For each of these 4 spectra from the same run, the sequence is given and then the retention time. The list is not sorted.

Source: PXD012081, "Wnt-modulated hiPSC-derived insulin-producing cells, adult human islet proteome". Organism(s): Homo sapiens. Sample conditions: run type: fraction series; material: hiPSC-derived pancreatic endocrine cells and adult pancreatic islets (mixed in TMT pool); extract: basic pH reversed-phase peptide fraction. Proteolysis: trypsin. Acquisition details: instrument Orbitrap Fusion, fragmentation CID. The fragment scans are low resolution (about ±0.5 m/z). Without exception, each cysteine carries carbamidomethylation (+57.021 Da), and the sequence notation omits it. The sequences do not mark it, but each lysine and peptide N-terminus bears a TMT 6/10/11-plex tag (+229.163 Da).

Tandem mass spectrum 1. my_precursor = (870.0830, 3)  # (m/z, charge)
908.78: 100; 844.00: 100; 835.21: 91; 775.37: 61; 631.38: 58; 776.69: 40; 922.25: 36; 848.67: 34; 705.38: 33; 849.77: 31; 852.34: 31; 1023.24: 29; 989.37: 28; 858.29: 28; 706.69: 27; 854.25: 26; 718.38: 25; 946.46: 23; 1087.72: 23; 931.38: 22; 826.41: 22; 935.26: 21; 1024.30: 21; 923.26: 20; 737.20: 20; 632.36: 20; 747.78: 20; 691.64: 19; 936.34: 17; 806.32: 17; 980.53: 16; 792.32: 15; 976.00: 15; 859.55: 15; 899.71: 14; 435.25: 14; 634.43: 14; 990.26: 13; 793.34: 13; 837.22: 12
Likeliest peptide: VYAAATEDM[Oxidation]DCLTFGSPVLM[Oxidation]R 99%
Fragment matches:
* 435.25 = y3
* 631.38 = y5
* 718.38 = y6
* 775.37 = y7
* 922.25 = y8
* 706.69 = y12(2+)
* 837.22 = y14(2+)
* 634.43 = b4
* 705.38 = b5
* 806.32 = b6
* 737.20 = b11(2+)
* 844.00 = b13(2+)
* 989.37 = b16(2+)
* 1087.72 = b18(2+)
* 980.53 = b16-H2O(2+)
* 632.36 = y5 isotope
* 923.26 = y8 isotope
Retention time: 137.4 min

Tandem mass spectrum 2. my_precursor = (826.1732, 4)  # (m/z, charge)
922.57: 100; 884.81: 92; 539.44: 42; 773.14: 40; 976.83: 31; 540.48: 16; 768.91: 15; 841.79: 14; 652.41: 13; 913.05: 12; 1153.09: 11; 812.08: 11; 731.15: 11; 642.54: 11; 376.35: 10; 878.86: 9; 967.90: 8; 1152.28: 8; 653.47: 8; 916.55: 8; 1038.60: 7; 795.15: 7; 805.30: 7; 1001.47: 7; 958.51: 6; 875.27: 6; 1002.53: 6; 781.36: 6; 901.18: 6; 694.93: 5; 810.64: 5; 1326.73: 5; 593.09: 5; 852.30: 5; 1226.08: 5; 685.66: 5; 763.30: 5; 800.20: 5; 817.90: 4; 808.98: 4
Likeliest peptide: HYGYNSYSVSNSEKDIM[Oxidation]AEIYK 99%
Fragment matches:
* 376.35 = y1
* 539.44 = y2
* 652.41 = y3
* 781.36 = y4
* 901.18 = y11(2+)
* 1001.47 = y13(2+)
* 795.15 = b12(2+)
* 731.15 = b15(3+)
* 1152.28 = b16(2+)
* 540.48 = y2 isotope
Retention time: 87.9 min

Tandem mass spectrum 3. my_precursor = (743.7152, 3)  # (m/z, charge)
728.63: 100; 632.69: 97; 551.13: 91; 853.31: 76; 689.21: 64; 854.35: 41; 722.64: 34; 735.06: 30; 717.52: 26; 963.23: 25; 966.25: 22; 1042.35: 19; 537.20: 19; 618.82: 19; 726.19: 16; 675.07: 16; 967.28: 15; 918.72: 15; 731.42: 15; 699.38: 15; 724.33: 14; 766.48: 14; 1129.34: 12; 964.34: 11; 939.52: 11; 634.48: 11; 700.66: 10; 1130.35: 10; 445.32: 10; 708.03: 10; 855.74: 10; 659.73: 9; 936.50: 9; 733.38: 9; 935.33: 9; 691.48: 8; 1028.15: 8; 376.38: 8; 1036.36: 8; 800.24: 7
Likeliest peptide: EPQDTYHYLPFSLPHR 99%
Fragment matches:
* 853.31 = y7
* 966.25 = y8
* 1129.34 = y9
* 800.24 = b5
* 963.23 = b6
* 551.13 = b7(2+)
* 632.69 = b8(2+)
* 689.21 = b9(2+)
* 1028.15 = b15(2+)
* 728.63 = b10-H2O(2+) or b10-NH3(2+)
* 964.34 = b6 isotope
* 967.28 = y8 isotope
* 1130.35 = y9 isotope
Retention time: 98.7 min

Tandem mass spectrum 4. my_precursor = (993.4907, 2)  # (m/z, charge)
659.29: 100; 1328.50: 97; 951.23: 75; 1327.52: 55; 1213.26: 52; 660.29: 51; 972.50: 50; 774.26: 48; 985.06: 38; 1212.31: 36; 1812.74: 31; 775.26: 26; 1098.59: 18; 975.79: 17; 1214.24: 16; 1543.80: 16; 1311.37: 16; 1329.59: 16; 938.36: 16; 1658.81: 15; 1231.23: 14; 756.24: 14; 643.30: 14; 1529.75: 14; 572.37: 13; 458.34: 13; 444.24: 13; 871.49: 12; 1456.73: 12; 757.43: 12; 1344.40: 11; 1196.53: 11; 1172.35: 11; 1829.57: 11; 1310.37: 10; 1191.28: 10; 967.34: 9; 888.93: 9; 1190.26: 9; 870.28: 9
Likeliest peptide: VENALNNLDDGASPGDR 99%
Fragment matches:
* 444.24 = y4
* 659.29 = y7
* 774.26 = y8
* 458.34 = b2
* 572.37 = b3
* 643.30 = b4
* 870.28 = b6
* 1327.52 = b10
* 967.34 = b7-NH3
* 756.24 = b5 or y8-H2O
* 660.29 = y7 isotope
* 775.26 = y8 isotope
Retention time: 62.7 min